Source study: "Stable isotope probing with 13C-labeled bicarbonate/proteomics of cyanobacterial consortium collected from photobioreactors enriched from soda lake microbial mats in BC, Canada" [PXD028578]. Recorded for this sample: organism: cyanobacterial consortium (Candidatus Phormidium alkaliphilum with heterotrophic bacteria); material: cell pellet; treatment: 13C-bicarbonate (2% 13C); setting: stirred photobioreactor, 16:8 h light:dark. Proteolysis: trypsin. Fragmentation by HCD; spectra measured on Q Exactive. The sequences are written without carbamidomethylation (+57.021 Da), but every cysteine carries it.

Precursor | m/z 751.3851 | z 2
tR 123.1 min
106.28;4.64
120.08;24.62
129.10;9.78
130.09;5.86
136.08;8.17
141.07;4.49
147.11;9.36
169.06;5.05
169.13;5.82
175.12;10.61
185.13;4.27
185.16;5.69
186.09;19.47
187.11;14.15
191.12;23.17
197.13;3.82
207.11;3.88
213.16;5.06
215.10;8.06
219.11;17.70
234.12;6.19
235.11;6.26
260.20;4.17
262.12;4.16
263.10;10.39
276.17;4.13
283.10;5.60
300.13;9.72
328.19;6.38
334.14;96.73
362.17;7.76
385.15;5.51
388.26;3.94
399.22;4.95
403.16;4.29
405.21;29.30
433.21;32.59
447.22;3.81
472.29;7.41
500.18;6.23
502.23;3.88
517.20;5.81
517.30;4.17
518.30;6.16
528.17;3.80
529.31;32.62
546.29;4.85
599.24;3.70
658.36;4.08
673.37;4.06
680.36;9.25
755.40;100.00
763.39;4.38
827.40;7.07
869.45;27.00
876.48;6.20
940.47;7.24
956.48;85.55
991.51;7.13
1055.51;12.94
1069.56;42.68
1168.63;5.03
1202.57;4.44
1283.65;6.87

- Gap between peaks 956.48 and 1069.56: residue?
  Peak-to-peak difference 113.08; matches leucine or isoleucine (L/I), residue mass 113.08.

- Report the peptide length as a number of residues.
  Residue count: 14.

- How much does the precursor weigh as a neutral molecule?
  Neutral mass = 2 × (m/z − 1.00728) = 1500.756 Da.

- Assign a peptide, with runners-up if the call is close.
  1. AFDVISNPQ[Deamidated]GPVTR | 99%

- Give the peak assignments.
  y1 at 175.12 | y2 at 276.17 | y4 at 472.29 | y5 at 529.31 | y6 at 658.36 | y7 at 755.40 | y8 at 869.45 | y9 at 956.48 | y10 at 1069.56 | y11 at 1168.63 | y12 at 1283.65 | b2 at 219.11 | b3 at 334.14 | b4 at 433.21 | b5 at 546.29 | b8-NH3 at 827.40 | a2 at 191.12 | a4 at 405.21 | a5 at 518.30 | int. PV-CO at 169.13 | int. VI-CO at 185.16 | int. DV-CO at 187.11 | int. PV at 197.13 | int. VI at 213.16 | int. DV at 215.10 | int. FD-CO at 235.11 | int. FD at 263.10 | int. DVI at 328.19 | int. FDV at 362.17 | immonium F at 120.08

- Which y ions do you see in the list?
  y1, y2, y4, y5, y6, y7, y8, y9, y10, y11 and y12.

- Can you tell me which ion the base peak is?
  The peak at m/z 755.40 comes from y7, that is, the last 7 residues (PQGPVTR), charge 1+.

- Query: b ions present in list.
  b2, b3, b4 and b5.